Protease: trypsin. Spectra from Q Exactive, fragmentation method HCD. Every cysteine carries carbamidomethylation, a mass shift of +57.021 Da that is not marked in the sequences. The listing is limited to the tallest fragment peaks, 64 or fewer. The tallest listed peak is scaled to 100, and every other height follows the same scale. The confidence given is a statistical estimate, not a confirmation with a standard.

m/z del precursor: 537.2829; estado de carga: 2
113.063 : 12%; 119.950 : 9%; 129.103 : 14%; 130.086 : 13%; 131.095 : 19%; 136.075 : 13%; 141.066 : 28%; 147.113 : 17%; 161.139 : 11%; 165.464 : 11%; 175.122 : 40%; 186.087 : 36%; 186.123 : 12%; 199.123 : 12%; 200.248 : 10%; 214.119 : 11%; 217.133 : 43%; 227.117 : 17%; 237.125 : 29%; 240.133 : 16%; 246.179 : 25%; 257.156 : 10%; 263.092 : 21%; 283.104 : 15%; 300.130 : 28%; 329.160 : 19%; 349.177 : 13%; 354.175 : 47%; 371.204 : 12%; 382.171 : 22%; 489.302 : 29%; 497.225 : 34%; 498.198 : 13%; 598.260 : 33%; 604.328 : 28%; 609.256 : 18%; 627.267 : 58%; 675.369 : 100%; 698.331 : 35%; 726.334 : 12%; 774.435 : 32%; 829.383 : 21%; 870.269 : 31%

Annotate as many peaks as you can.
y1-18 at 129.103; y1-17 at 130.086; y1 at 147.113; b3 at 186.087; y2 at 246.179; b4-17 at 283.104; b4 at 300.130; b5-17 at 382.171; y5 at 489.302; y6 at 604.328; y7 at 675.369; y8 at 774.435

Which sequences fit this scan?
GGANVADGSVVK
ID confidence: 99%
Runners-up: -

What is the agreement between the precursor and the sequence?
m/z calculated: 537.2829. Resulting error: 0.0 ppm.

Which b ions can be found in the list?
b3 and b4.

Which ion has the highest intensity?
The identity of the m/z 675.369 peak is y7: the last 7 residues (ADGSVVK), charge 1+.

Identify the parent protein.
CBM20 domain-containing protein (LOC112295256, A0A2K1J155), residues 1078 to 1089.